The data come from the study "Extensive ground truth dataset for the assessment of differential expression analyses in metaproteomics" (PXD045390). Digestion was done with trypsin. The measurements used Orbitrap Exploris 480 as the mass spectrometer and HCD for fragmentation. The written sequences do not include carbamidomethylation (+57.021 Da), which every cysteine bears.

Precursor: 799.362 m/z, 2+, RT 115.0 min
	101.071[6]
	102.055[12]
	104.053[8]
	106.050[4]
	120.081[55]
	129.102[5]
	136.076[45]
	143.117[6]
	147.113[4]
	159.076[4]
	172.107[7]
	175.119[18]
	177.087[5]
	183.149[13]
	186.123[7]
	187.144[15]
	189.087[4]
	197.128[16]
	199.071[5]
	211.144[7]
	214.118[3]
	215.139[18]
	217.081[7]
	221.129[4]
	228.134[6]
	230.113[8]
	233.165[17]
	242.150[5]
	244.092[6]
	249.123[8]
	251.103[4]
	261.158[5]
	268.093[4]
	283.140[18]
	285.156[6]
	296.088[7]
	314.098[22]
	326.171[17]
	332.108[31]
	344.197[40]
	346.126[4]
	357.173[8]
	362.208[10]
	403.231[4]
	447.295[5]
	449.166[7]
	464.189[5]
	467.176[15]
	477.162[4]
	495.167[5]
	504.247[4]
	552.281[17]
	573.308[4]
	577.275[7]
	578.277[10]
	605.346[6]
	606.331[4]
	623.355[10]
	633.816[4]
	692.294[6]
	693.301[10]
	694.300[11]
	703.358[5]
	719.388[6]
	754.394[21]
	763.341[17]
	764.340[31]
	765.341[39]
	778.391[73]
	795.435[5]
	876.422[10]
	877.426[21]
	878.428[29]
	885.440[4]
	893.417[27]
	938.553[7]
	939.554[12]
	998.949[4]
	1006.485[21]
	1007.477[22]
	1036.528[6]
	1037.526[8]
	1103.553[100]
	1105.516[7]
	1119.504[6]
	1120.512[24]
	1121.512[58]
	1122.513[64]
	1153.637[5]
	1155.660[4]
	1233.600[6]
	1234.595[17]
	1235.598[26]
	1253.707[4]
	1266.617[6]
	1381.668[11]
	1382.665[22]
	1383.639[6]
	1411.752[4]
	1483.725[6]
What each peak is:
* 102.055 = a1
* 104.053 = imm. M
* 120.081 = imm. F
* 136.076 = imm. Y
* 175.119 = y1
* 189.087 = a2
* 199.071 = b2-H2O
* 217.081 = b2
* 314.098 = b3-H2O
* 326.171 = internal-PID
* 332.108 = b3
* 403.231 = y3
* 467.176 = a4
* 477.162 = b4-H2O
* 495.167 = b4
* 552.281 = y9(2+)
* 633.816 = y10(2+)
* 778.391 = y6
* 893.417 = y7
* 1103.553 = y9
* 1266.617 = y10
Peptide: ESDYPIDPMFLDR (99%)
PTMs: none; Theoretical neutral mass: 1596.7130 Da; Share of listed intensity explained: 35%; Cleavages seen: 7 of 12; Observed mass: 1596.709 Da; Order taken from the database: E1-S2, P5-I6, P8-F10, L11-D12